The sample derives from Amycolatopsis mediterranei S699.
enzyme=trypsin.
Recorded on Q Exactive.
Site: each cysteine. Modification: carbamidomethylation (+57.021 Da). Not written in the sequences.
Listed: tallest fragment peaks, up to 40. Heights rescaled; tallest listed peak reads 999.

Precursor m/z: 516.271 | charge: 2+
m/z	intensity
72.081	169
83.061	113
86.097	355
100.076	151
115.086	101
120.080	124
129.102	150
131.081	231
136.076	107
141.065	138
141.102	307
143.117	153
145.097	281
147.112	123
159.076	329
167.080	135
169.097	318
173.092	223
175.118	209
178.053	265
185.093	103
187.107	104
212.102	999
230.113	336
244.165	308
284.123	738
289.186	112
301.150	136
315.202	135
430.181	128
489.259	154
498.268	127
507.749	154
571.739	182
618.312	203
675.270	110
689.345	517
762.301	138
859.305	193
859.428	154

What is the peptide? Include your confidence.
1. ATGLAEAEAAK | firm

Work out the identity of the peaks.
86.097,imm(L/I)
129.102,y1-H2O
145.097,a2
147.112,y1
173.092,b2
212.102,b3-H2O
230.113,b3
289.186,y3
618.312,y6
689.345,y7